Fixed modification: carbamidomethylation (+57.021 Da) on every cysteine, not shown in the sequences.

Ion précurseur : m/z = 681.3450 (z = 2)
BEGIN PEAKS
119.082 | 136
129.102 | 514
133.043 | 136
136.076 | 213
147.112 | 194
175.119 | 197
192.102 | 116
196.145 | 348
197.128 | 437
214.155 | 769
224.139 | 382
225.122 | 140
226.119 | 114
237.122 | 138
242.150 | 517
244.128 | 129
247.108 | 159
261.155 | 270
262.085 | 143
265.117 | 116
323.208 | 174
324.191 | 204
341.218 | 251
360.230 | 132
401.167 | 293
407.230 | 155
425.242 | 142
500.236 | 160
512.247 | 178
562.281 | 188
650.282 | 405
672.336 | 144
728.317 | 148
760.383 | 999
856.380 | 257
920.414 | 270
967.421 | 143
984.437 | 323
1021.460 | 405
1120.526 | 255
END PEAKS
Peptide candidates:
1. QLVTCPTSDVNK (prob. 0.90)
Mods: only the fixed ones
Formula: C56H96N16O21S
Calculated mass: 1360.6657 Da
Matched intensity: 67%
Cleavages seen: 7 of 11
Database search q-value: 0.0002
Precursor neutral mass: 1360.675 Da
Explained peaks:
y1-H2O 129.10
Imm-C(cam) 133.04
y1 147.11
a2 214.16
b2-H2O 224.14
b2-NH3 225.12
b2 242.15
y2-NH3 244.13
y2 261.16
internal TC 262.09
b3-H2O 323.21
b3-NH3 324.19
b3 341.22
internal PTSD 401.17
b4-NH3 425.24
internal PTSDV 500.24
y5 562.28
p-H2O^2 672.34
y7 760.38
y8 920.41
b9-H2O 984.44
y9 1021.46
y10 1120.53

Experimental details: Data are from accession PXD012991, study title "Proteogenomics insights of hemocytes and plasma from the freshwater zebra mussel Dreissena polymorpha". Sample origin: Dreissena polymorpha. The peptides result from digestion with trypsin. Note that the instrument was Q Exactive.